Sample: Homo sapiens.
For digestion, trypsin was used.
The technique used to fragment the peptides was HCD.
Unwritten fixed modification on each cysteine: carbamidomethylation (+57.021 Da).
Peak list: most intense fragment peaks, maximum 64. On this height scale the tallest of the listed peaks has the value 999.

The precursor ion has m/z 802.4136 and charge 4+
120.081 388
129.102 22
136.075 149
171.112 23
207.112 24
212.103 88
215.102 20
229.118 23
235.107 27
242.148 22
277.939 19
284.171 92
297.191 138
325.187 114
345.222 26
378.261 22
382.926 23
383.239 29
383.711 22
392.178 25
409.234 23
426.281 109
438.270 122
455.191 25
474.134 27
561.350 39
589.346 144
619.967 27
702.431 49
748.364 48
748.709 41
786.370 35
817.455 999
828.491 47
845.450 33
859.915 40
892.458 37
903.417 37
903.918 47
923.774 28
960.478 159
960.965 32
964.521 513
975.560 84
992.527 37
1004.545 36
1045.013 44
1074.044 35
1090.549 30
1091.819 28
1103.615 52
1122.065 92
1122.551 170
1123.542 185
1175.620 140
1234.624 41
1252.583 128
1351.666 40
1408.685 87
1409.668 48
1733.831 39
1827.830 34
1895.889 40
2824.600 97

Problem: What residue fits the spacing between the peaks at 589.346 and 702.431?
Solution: With a residue mass of 113.084, leucine or isoleucine (L/I) matches the gap of 113.085.

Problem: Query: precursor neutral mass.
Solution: Multiplying (m/z − 1.00728) by 4 gives a neutral mass of 3205.625 Da.

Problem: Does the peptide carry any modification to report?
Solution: Yes, specifically oxidation on M23.

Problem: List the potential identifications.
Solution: RLGVYIDFPGGILSFYGVEYDTM[Oxidation]TLVHK
Chance of being right: 99%

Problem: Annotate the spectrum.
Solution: [(120.081, "immonium F"), (129.102, "y1-H2O"), (136.075, "immonium Y"), (171.112, "internal LG"), (207.112, "internal SF-CO"), (212.103, "internal PGG"), (229.118, "internal ID"), (235.107, "internal SF"), (284.171, "y2"), (325.187, "internal PGGI"), (383.239, "y3"), (392.178, "internal YID"), (409.234, "b7++"), (426.281, "b4"), (438.270, "internal PGGIL"), (455.191, "internal SFYG"), (561.350, "a5"), (589.346, "b5"), (702.431, "b6"), (748.364, "y20+++"), (786.370, "y13++"), (817.455, "b7"), (845.450, "y7"), (859.915, "y14++"), (903.417, "y15++"), (903.918, "y15++ isotope"), (960.478, "y8"), (964.521, "b8"), (1045.013, "y18++"), (1122.065, "y20++"), (1123.542, "y9"), (1175.620, "b11"), (1252.583, "y10"), (1351.666, "y11"), (1408.685, "y12")]

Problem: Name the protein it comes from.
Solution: Tripartite motif-containing protein 16 (TRIM16, O95361), residues 494 to 521.

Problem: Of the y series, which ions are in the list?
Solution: y2, y3, y7, y8, y9, y10, y11, y12, y13, y14, y15, y18 and y20.

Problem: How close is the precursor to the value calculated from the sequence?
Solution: Compared with the calculated m/z (802.4112), the error amounts to +3.0 ppm.